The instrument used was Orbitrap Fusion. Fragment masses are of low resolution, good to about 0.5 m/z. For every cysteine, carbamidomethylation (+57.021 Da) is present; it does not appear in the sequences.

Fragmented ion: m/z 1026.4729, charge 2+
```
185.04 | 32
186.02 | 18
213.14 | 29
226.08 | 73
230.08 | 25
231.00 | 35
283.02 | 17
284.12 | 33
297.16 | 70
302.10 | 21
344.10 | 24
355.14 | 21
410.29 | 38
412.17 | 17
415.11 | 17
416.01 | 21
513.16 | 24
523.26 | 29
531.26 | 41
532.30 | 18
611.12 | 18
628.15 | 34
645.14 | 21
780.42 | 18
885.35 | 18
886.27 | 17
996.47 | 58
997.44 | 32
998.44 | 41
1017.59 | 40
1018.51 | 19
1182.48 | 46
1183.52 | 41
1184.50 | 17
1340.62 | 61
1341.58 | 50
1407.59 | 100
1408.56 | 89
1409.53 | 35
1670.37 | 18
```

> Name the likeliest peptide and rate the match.
#1 DDANNDPQWSEEQLIAAK(+8) | confident, 99%

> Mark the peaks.
226.08 is y2 | 231.00 is b2 | 297.16 is y3 | 302.10 is b3 | 410.29 is y4 | 416.01 is b4 | 513.16 is b5-NH3 | 523.26 is y5 | 628.15 is b6-NH3 | 645.14 is b6 | 780.42 is y7 | 996.47 is y9 | 997.44 is y9+i | 1017.59 is precursor-H2O²⁺ | 1182.48 is y10 | 1183.52 is y10+i | 1407.59 is y12 | 1408.56 is y12+i

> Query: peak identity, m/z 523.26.
m/z 523.26 is y5: the last 5 residues (LIAAK), charge 1+.

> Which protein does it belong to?
Bifunctional phosphoribosylaminoimidazole carboxylase/phosphoribosylaminoimidazole succinocarboxamide synthetase (PAICS, P22234), residues 132 to 149.